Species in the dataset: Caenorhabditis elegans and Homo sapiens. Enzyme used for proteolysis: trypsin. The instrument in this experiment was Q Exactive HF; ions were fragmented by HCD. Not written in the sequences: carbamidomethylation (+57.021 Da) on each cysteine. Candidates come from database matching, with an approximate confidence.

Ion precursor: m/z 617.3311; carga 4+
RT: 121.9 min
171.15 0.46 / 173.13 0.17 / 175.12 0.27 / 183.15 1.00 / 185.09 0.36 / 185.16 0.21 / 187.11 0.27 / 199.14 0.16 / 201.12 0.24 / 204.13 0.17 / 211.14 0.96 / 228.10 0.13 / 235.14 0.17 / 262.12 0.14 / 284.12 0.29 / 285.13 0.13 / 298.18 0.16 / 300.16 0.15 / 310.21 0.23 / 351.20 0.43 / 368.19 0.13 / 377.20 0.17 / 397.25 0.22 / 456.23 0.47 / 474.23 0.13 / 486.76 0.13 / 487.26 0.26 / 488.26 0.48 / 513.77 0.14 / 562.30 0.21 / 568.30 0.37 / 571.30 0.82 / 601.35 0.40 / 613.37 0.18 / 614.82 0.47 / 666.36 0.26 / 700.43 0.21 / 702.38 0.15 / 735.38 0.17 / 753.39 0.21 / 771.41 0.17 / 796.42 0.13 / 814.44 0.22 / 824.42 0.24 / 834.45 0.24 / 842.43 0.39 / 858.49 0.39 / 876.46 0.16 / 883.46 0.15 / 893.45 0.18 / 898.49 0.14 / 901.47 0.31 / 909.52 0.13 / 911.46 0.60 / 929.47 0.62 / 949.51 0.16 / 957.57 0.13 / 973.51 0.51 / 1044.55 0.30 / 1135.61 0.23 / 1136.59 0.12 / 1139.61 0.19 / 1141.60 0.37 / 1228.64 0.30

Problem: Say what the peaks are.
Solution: 183.15 is internal PI-CO, 185.09 is internal SP, 187.11 is y2-NH3, 201.12 is y5 3+, 204.13 is y2, 211.14 is internal PI, 284.12 is internal PAD, 298.18 is internal PIS, 310.21 is internal PLV, 351.20 is y3, 377.20 is b7-H2O 2+, 397.25 is internal SPLV, 456.23 is b4-H2O, 474.23 is b4, 487.26 is y9 2+, 488.26 is y4, 513.77 is b10 2+, 562.30 is y11-H2O 2+, 571.30 is y11 2+, 601.35 is y5, 614.82 is y12 2+, 666.36 is b6-H2O, 700.43 is y6, 753.39 is b7-H2O, 771.41 is b7, 814.44 is a8, 824.42 is b8-H2O, 842.43 is b8, 858.49 is y8, 883.46 is y18-NH3 2+, 901.47 is a9, 911.46 is b9-H2O, 929.47 is b9, 973.51 is y9, 1044.55 is y10, 1139.61 is b11, 1141.60 is y11, 1228.64 is y12

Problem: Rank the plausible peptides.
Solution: ESTRPISASPLVSPADGTVLHFGK
Posterior probability: 0.99